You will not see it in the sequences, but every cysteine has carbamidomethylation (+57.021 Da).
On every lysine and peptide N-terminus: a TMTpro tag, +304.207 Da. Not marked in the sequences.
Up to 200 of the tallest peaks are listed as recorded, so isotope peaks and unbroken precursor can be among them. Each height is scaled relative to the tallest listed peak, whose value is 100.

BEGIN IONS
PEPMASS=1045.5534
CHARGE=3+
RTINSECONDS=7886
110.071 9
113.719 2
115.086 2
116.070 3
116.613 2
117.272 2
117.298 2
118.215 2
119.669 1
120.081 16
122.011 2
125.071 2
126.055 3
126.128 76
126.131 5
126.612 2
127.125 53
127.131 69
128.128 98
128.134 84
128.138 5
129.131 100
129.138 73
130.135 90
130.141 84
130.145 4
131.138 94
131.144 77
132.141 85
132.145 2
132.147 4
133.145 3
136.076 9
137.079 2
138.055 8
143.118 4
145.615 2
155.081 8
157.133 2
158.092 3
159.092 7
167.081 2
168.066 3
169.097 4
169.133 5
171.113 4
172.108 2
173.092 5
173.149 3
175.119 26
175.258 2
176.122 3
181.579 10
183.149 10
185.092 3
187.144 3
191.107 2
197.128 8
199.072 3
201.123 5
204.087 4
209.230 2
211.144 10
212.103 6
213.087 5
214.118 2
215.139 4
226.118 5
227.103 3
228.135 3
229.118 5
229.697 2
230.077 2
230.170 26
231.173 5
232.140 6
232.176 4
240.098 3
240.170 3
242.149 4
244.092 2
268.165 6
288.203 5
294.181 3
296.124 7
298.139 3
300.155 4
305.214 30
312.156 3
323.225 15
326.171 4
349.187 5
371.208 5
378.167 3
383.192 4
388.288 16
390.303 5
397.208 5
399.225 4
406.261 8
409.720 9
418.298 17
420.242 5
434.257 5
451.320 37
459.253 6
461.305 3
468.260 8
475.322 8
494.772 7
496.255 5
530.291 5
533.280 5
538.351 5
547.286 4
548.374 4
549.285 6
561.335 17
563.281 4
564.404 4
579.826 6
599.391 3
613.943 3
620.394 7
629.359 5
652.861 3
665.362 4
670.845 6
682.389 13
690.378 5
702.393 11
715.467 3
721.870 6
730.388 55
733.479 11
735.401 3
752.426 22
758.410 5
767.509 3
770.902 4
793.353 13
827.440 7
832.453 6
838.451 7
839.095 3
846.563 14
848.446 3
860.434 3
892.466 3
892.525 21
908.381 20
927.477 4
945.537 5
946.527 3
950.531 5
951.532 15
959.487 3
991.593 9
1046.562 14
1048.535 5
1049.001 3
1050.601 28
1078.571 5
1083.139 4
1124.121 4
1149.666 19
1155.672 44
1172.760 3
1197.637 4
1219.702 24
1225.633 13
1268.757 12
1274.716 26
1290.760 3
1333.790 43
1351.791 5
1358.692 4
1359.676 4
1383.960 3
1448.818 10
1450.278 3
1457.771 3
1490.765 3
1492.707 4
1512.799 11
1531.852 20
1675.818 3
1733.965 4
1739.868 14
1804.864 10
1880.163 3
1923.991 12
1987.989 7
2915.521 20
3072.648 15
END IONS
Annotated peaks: 175.119 = y1+ +R | 288.203 = y2+ +L | 561.335 = y5+ +TAT | 690.378 = y6+ +E | 950.531 = y8+ +LF | 1219.702 = y11+ +AVV | 434.257 = b1+ +E | 549.285 = b2+ +D | 793.353 = b4+ +ED | 908.381 = b5+ +D | 670.845 = b6++ +K | 770.902 = b8++ +TV | 158.092 = y1-NH3+ | 838.451 = y15-H2O++ | 406.261 = a1+ | 120.081 = imm(F) | 305.214 = cleaved tag | 126.128 = reporter ion | 126.131 = reporter ion | 127.125 = reporter ion | 127.131 = reporter ion | 128.128 = reporter ion | 128.134 = reporter ion | 128.138 = reporter ion | 129.131 = reporter ion | 129.138 = reporter ion | 130.135 = reporter ion | 130.141 = reporter ion | 130.145 = reporter ion | 131.138 = reporter ion | 131.144 = reporter ion | 132.141 = reporter ion | 132.145 = reporter ion | 132.147 = reporter ion | 133.145 = reporter ion | 176.122 = y1+ isotope
ID: EDEDDKTVM(ox)DLAVVLFETATLR
Posterior probability: 90%
Modifications: oxidation on M9
Mass error: +1.1 ppm
Intensity explained: 52%
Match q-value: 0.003
Protein match: Endoplasmin (Hsp90b1, P08113)
Organism: Mus musculus
Neutral mass: 3133.638 Da
Residues whose order the peaks leave open: E3-D4, T7-V8, M9-L11, A12-V14, L15-F16, T18-T20

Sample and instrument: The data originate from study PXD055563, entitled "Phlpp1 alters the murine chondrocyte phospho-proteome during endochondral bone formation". Biological source: Mus musculus. The sample: material: chondrocytes; extract: total protein (unenriched); fraction: 02. enzyme=trypsin. Instrument for these spectra: Orbitrap Fusion Lumos.